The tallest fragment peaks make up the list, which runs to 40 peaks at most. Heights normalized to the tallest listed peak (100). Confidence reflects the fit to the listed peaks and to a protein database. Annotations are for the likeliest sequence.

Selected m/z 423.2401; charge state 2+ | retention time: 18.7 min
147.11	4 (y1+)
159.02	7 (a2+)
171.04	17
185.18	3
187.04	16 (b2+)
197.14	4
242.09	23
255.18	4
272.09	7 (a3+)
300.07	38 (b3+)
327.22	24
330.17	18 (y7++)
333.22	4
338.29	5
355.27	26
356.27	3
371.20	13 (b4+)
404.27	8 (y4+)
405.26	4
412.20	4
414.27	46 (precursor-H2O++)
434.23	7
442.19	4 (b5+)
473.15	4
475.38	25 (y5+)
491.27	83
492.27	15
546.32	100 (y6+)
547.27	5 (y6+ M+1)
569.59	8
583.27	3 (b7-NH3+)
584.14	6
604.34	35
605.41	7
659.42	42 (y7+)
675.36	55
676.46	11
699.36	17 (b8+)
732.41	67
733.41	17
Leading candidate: DAIAASAVK
Confidence: 0.99
PTMs: none
Formula: C36H64N10O13
Explained intensity: 45%

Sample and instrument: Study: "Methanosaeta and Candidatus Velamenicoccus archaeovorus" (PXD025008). Digested with trypsin. Data were collected with CID fragmentation on LTQ Orbitrap Velos. Fragments were measured at unit resolution, so match them within 0.5 m/z.